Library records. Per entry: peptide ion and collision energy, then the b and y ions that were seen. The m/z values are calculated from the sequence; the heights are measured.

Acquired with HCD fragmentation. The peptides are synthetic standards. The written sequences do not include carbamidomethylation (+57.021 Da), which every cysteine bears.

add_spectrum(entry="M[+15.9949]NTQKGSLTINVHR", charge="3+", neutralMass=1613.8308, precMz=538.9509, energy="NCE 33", mz_array=[156.593, 175.119, 206.127, 262.086, 263.148, 312.178, 319.690, 363.133, 370.214, 382.174, 411.246, 426.756, 438.716, 489.240, 491.192, 498.783, 525.289, 562.830, 619.287, 626.860, 638.373, 676.308, 677.383, 734.405, 739.421, 763.340, 852.505, 876.424, 939.537, 977.472, 996.559, 1124.653], intensity_array=[1, 26, 1, 17, 7, 20, 12, 6, 9, 4, 26, 2, 2, 5, 2, 3, 100, 9, 2, 3, 50, 4, 13, 7, 45, 13, 4, 11, 3, 8, 11, 3], ann=["y(2)++", "y(1)", "y(3)++", "b(2)", "y(4)++", "y(2)", "y(5)++", "b(3)", "y(6)++", "b(7)++", "y(3)", "y(7)++", "b(8)++", "b(9)++", "b(4)", "y(9)++", "y(4)", "y(10)++", "b(5)", "y(11)++", "y(5)", "b(6)", "y(12)++", "y(13)++", "y(6)", "b(7)", "y(7)", "b(8)", "y(8)", "b(9)", "y(9)", "y(10)"])

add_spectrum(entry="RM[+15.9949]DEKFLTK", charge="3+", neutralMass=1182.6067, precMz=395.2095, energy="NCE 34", mz_array=[147.113, 152.576, 248.160, 254.660, 304.144, 318.708, 338.658, 361.245, 383.229, 412.192, 419.171, 468.734, 508.313, 548.213, 636.408, 676.308, 823.377], intensity_array=[59, 1, 100, 3, 7, 5, 2, 41, 6, 14, 73, 4, 59, 31, 8, 14, 4], ann=["y(1)", "b(2)++", "y(2)", "y(4)++", "b(2)", "y(5)++", "b(5)++", "y(3)", "y(6)++", "b(6)++", "b(3)", "b(7)++", "y(4)", "b(4)", "y(5)", "b(5)", "b(6)"])

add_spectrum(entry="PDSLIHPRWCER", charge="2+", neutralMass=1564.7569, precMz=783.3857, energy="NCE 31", mz_array=[175.119, 300.119, 304.162, 413.203, 452.216, 520.746, 526.287, 577.288, 631.809, 650.271, 663.346, 677.346, 903.425, 1040.484, 1391.652], intensity_array=[16, 4, 2, 7, 3, 3, 4, 4, 2, 3, 7, 100, 3, 2, 5], ann=["y(1)", "b(3)", "y(2)", "b(4)", "y(6)++", "y(7)++", "b(5)", "y(8)++", "b(10)++", "y(4)", "b(6)", "y(10)++", "y(6)", "y(7)", "b(11)"])

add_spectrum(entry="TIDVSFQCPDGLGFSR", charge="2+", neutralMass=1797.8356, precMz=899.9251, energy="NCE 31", mz_array=[175.119, 215.139, 262.151, 330.166, 409.219, 429.234, 466.241, 516.266, 579.325, 636.346, 751.373, 848.426, 1008.457, 1136.515, 1283.584, 1370.616, 1469.684, 1584.711], intensity_array=[6, 38, 10, 90, 7, 13, 25, 6, 7, 88, 4, 100, 75, 52, 51, 99, 14, 30], ann=["y(1)", "b(2)", "y(2)", "b(3)", "y(3)", "b(4)", "y(4)", "b(5)", "y(5)", "y(6)", "y(7)", "y(8)", "y(9)", "y(10)", "y(11)", "y(12)", "y(13)", "y(14)"])

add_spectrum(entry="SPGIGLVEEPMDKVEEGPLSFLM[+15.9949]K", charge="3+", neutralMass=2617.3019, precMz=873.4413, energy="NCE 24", mz_array=[147.113, 185.092, 242.114, 294.148, 355.198, 407.232, 412.219, 426.238, 525.303, 554.301, 624.372, 633.326, 641.333, 697.373, 726.874, 753.414, 754.417, 791.395, 820.407, 851.470, 855.916, 868.934, 882.457, 884.427, 908.491, 933.455, 979.509, 989.496, 997.976, 1033.012, 1037.534, 1047.510, 1104.052, 1110.550, 1132.563, 1166.576, 1189.105, 1217.616, 1225.577, 1236.605, 1265.645], intensity_array=[6, 9, 32, 9, 38, 5, 10, 4, 19, 5, 17, 3, 10, 9, 10, 10, 5, 12, 2, 19, 15, 33, 22, 10, 23, 8, 4, 8, 33, 4, 13, 40, 16, 6, 100, 17, 7, 18, 7, 4, 4], ann=["y(1)", "b(2)", "b(3)", "y(2)", "b(4)", "y(3)", "b(5)", "y(7)++", "b(6)", "y(4)", "b(7)", "y(11)++", "y(5)", "y(12)++", "b(14)++", "b(8)", "y(6)", "b(15)++", "y(14)++", "y(7)", "b(16)++", "y(15)++", "b(9)", "b(17)++", "y(8)", "y(16)++", "b(10)", "b(19)++", "y(17)++", "b(20)++", "y(9)", "y(18)++", "y(19)++", "b(11)", "y(20)++", "y(10)", "y(21)++", "y(22)++", "b(12)", "b(23)++", "y(11)"])

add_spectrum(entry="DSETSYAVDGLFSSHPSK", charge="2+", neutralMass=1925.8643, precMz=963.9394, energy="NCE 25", mz_array=[147.113, 203.066, 234.145, 331.198, 332.109, 433.157, 468.257, 520.189, 555.289, 587.299, 622.817, 642.321, 683.252, 704.349, 747.865, 754.289, 789.389, 798.389, 853.357, 862.910, 902.473, 906.426, 959.495, 968.384, 1025.406, 1074.521, 1138.490, 1173.590, 1244.627, 1285.558, 1407.690, 1494.722, 1595.770, 1596.681], intensity_array=[3, 6, 5, 67, 11, 24, 13, 13, 12, 4, 3, 28, 11, 12, 19, 35, 43, 19, 16, 13, 5, 15, 61, 7, 8, 100, 6, 74, 89, 3, 40, 22, 8, 20], ann=["y(1)", "b(2)", "y(2)", "y(3)", "b(3)", "b(4)", "y(4)", "b(5)", "y(5)", "y(11)++", "y(12)++", "y(6)", "b(6)", "y(13)++", "y(14)++", "b(7)", "y(7)", "y(15)++", "b(8)", "y(16)++", "y(8)", "y(17)++", "y(9)", "b(9)", "b(10)", "y(10)", "b(11)", "y(11)", "y(12)", "b(12)", "y(13)", "y(14)", "y(15)", "b(15)"])